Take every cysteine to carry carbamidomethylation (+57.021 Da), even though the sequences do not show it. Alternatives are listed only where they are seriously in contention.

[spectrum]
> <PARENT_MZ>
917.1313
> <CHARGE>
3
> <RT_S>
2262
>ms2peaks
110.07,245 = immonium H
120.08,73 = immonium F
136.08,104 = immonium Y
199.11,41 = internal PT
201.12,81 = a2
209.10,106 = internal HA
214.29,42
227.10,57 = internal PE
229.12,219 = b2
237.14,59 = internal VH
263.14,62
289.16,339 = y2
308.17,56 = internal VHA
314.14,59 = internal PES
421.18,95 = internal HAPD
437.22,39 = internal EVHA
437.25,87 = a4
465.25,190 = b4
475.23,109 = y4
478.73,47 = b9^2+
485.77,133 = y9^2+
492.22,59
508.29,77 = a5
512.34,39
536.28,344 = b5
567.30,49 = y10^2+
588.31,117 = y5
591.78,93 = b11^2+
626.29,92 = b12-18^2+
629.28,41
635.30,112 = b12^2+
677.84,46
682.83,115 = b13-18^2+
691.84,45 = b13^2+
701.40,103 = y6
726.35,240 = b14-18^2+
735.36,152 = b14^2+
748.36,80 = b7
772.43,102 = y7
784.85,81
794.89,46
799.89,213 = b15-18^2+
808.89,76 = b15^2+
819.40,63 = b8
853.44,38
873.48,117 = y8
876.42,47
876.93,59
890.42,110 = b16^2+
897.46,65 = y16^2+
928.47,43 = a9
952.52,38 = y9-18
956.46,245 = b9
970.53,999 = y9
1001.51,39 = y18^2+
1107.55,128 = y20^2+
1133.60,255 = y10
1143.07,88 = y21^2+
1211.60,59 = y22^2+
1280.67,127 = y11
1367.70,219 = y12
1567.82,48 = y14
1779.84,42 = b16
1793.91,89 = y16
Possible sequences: {"VEVHAPDAHPESISFYPTALIADNR": "99%"}
Modifications: none
Molecular formula: C123H185N33O39
Error: +7.8 ppm
Intensity explained: 93%
Cleavages seen: 19 of 24
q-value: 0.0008
Precursor neutral mass: 2748.372 Da
Residues whose order the peaks leave open: V1-E2, P6-D7, P10-E11, A22-D23, N24-R25

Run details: Species: Legionella pneumophila. The peptides result from digestion with trypsin. MS instrument: Q Exactive | fragmentation: HCD.